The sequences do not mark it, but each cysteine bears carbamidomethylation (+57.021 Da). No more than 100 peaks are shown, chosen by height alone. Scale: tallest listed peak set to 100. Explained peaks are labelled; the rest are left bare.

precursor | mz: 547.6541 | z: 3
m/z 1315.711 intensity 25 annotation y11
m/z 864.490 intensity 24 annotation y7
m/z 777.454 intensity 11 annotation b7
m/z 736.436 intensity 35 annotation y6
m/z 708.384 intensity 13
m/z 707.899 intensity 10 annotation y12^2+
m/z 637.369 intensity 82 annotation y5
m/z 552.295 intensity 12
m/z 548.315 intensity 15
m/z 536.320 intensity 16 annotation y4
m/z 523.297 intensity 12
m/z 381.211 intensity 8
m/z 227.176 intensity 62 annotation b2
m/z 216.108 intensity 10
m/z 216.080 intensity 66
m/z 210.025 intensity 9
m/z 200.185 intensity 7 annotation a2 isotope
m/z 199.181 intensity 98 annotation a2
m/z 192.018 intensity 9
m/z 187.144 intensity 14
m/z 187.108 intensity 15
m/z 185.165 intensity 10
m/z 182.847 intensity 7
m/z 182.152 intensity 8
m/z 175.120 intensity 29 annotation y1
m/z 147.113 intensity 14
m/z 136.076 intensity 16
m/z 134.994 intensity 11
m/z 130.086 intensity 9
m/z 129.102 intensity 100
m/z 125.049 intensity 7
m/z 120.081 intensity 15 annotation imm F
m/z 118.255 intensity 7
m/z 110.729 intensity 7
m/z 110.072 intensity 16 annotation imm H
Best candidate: LLVKEGHQVTLFTR (confidence 99%)
PTMs: none | Calculated monoisotopic mass: 1639.9410 Da | Precursor mass error: -0.3 ppm | Share of listed intensity explained: 53% | Backbone bonds with an ion: 7 of 13 | Source protein: NAD-dependent epimerase/dehydratase domain-containing protein (LOC100821428, I1IIN2) | Location: 72-85 | Precursor neutral mass: 1639.940 Da

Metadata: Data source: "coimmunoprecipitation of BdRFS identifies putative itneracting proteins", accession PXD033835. Sample organism: Brachypodium distachyon. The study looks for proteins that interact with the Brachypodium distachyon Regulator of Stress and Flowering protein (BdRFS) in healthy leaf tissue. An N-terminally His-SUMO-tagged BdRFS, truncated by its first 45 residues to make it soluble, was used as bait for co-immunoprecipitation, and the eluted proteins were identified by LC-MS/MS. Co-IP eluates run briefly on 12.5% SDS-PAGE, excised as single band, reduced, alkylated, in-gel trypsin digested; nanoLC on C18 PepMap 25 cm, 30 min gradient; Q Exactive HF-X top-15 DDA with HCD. Sample conditions: material: leaf; health: healthy; extract: co-immunoprecipitation eluate, in-gel trypsin digest. Digestion was done with trypsin. Fragment m/z values are singly charged equivalents where a charge could be assigned, and as recorded otherwise.